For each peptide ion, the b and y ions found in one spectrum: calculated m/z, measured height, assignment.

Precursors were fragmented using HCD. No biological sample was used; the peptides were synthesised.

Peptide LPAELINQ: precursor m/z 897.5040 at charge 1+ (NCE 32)
147.076 2 y1
211.144 8 b2
261.119 14 y2
282.181 7 b3
411.224 100 b4
524.308 71 b5
637.392 16 b6
751.435 8 b7
784.420 5 y7

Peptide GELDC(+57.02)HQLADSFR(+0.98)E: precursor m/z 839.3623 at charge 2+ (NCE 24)
148.060 19 y1
187.071 10 b2
300.155 15 b3
305.146 90 y2
452.214 26 y3
539.246 10 y4
570.243 9 b10++
613.759 35 b11++
654.273 18 y5
687.293 60 b12++
712.272 6 b6
725.310 27 y6
765.836 71 b13++
840.331 27 b7
953.415 85 b8
1024.452 100 b9
1139.479 90 b10
1226.511 70 b11
1373.579 96 b12

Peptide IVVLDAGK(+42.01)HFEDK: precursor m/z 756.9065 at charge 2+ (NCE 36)
147.113 5 y1
213.160 100 b2
262.140 12 y2
312.228 22 b3
487.241 3 y8++
538.251 20 y4
544.754 8 y9++
601.296 4 y10++
650.830 4 y11++
675.310 36 y5
845.415 4 y6
902.437 19 y7
973.474 28 y8
1088.501 35 y9
1201.585 27 y10
1300.653 23 y11

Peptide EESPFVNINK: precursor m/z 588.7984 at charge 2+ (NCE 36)
147.113 35 y1
259.092 52 b2
261.156 99 y2
346.124 4 b3
374.240 38 y3
416.240 72 y7++
488.283 100 y4
587.351 99 y5
734.420 87 y6
831.472 75 y7
918.504 31 y8

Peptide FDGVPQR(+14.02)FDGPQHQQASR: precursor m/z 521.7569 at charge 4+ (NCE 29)
263.103 13 b2
320.124 15 b3
363.686 3 y6++
419.193 2 b4
461.247 2 y4
476.241 1 y8++
504.752 13 y9++
555.945 100 y14+++
588.968 2 y15+++
589.305 7 y5
607.975 37 y16+++
644.304 3 b6
646.317 23 y17+++
726.364 3 y6
814.421 2 b7
833.414 16 y14++

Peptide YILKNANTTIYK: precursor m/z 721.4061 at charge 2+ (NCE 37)
147.113 100 y1
277.155 88 b2
310.176 86 y2
390.239 6 b3
409.232 2 b7++
423.260 16 y3
459.756 1 b8++
524.308 13 y4
526.790 14 y9++
583.332 4 y10++
625.356 14 y5
632.377 5 b5
703.414 5 b6
739.398 11 y6
810.436 16 y7
817.457 4 b7
918.504 3 b8
924.479 41 y8
1019.552 6 b9
1052.573 23 y9
1165.658 15 y10

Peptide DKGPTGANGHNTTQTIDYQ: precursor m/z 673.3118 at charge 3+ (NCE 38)
147.076 100 y1
244.129 15 b2
301.151 8 b3
310.140 29 y2
425.167 2 y3
468.220 5 b10++
499.251 3 b5
525.242 6 b11++
538.251 4 y4
556.273 2 b6
575.765 7 b12++
626.289 8 b13++
627.310 3 b7
639.291 2 y11++
690.319 7 b14++
731.831 10 y13++
740.842 4 b15++
741.353 5 b8
798.374 2 b9
854.898 2 b17++
935.433 5 b10
936.430 2 b18++
1049.476 3 b11
1150.524 1 b12
1251.571 1 b13

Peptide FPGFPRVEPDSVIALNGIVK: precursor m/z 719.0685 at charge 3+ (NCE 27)
147.113 8 y1
245.128 18 b2
246.181 10 y2
302.150 14 b3
357.729 1 y7++
414.271 18 y8++
416.287 6 y4
449.218 11 b4
465.745 11 b8++
514.272 2 b9++
530.330 17 y5
571.785 14 b10++
613.361 9 y12++
615.301 27 b11++
643.414 43 y6
664.835 40 b12++
714.451 100 y7
721.377 20 b13++
756.896 13 b14++
801.441 1 b7
805.467 1 y15++
813.438 2 b15++
827.535 76 y8
853.994 47 y16++
898.970 5 b17++
926.603 7 y9
927.528 9 y17++
930.483 11 b8
955.512 3 b18++
956.039 76 y18++
1004.565 22 y19++
1013.635 10 y10
1128.662 2 y11
1142.563 4 b10
1225.715 5 y12
1229.595 12 b11
1328.663 20 b12